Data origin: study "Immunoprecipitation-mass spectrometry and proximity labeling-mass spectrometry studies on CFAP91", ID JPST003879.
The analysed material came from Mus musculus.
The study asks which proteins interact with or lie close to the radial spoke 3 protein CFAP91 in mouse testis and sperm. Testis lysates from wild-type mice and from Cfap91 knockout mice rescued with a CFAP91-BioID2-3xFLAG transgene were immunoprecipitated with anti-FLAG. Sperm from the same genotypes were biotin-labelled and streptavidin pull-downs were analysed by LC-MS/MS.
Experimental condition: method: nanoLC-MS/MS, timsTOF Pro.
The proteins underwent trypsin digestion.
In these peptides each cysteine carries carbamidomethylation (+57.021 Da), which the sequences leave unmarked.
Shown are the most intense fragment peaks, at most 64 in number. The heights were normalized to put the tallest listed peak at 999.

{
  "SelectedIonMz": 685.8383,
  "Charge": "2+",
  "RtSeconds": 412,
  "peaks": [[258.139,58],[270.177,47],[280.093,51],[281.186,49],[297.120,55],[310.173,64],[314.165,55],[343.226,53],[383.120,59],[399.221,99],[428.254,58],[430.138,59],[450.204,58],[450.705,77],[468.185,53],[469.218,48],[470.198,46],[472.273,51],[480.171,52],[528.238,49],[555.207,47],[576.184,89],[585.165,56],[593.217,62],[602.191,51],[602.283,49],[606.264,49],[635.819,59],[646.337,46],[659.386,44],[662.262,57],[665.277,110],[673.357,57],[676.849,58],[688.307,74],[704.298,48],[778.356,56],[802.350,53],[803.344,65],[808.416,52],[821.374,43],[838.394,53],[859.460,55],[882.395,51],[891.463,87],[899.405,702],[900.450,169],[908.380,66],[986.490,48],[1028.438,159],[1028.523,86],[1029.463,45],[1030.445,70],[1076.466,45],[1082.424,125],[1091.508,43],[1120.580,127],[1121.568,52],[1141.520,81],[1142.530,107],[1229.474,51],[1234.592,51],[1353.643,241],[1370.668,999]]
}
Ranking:
  TKLEPGFQYCK: 99%
Modified residues: only the fixed ones
Theoretical neutral mass: 1369.6700 Da
Mass error: -5.8 ppm
Bonds covered: 5 of 10
What each peak is:
m/z 470.198: y3
m/z 802.350: y6
m/z 899.405: y7
m/z 450.204: y7^2
m/z 1028.438: y8
m/z 1141.520: y9
m/z 343.226: b3
m/z 472.273: b4
m/z 882.395: y7-NH3
m/z 1370.668: parent
m/z 1142.530: y9 iso1